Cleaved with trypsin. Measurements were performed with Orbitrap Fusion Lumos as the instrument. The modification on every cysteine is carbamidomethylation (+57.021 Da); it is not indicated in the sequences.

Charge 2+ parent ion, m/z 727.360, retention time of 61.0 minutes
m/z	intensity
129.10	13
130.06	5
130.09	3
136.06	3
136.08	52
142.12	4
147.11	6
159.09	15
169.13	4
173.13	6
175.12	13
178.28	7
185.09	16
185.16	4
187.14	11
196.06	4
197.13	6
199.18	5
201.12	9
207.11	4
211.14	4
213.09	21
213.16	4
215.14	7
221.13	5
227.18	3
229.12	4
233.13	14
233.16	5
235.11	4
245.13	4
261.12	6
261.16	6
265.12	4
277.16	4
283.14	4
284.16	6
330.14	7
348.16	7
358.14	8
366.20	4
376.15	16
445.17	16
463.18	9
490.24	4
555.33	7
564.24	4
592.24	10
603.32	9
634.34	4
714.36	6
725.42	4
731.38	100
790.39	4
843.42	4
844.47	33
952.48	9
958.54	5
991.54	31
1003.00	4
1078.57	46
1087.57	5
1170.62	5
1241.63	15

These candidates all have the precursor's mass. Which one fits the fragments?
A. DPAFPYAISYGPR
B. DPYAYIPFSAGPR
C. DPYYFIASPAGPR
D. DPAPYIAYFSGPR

DPYAYIPFSAGPR (B).

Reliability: 0.99
Ions assigned:
- 136.08: immonium Y
- 175.12: y1
- 185.09: a2
- 207.11: int. YA-CO
- 211.14: int. IP
- 213.09: b2
- 233.13: int. PY-CO
- 235.11: int. YA
- 245.13: int. PF
- 261.12: int. PY
- 277.16: int. YI
- 348.16: a3
- 358.14: b3-H2O
- 366.20: y7++
- 376.15: b3
- 592.24: b5-H2O
- 634.34: y6
- 731.38: y7
- 844.47: y8
- 1078.57: y10
- 1241.63: y11